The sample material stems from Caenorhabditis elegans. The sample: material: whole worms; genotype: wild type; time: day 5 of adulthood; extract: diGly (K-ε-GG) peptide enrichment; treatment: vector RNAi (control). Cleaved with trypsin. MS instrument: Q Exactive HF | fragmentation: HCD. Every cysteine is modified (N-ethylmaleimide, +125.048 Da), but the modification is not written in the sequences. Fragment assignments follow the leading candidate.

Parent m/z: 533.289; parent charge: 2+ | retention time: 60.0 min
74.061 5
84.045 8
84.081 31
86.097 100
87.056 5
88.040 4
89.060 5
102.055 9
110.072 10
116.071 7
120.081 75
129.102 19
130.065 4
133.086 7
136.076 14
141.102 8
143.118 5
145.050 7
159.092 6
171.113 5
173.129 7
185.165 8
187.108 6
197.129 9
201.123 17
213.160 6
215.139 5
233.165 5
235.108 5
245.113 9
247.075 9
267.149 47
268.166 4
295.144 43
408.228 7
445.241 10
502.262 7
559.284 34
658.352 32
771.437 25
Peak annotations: y5 445.241, y6 502.262, y7 559.284, y8 658.352, y9 771.437, b2 295.144, b3 408.228, y1-18 129.102, y2-17 187.108, a2 267.149, int(IV-28) 185.165, int(IV) 213.160, immonium K-17 84.081, immonium L/I 86.097, immonium F 120.081
Peptide matches: {"FFIVGGPGSGK": 0.99}
PTMs: none; Theoretical neutral mass: 1064.5655 Da; Intensity explained: 72%; Backbone bonds with an ion: 5 of 10; Protein: Adenylate kinase isoenzyme 1 (F38B2.4, Q20140); Residues: 23-33